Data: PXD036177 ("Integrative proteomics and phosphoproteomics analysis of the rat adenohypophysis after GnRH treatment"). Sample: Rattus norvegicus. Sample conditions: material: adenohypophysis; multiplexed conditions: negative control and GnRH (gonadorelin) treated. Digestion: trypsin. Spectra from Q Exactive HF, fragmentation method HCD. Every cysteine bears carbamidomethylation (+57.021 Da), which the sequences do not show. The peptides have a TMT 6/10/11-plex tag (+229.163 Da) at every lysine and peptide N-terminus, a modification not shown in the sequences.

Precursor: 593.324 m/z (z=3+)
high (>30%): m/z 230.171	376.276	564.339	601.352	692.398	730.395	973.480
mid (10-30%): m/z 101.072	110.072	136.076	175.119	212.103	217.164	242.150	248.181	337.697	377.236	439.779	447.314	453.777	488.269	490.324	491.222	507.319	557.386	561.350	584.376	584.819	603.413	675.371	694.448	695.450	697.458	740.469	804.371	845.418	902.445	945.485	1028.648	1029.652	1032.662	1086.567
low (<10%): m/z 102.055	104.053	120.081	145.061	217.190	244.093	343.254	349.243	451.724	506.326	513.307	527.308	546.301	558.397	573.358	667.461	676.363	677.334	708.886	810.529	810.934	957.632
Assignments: y1 +K 376.276 | y2 +M 507.319 | y3 +G 564.339 | y4 +Q 692.398 | b3 +NSG 488.269 | b4 +I 601.352 | b5 +E 730.395 | b6 +N(deam) 845.418 | b7 +G 902.445 | b8 +A 973.480 | b9 +L 1086.567 | y4-17 675.371 | a4 573.358 | a8 945.485 | internal GAL 242.150 | internal N(deam)GA 244.093 | imm(Q) 101.072 | imm(E) 102.055 | imm(M) 104.053 | intact tag 230.171
ID: NSGIEN(deam)GALQGMK (prob. 99%)
Mods: deamidation on N6 | Chemical formula: C69[13C]8H130N18[15N]2O25S | Bonds covered: 10 of 12 | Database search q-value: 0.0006 | Precursor neutral mass: 1776.950 Da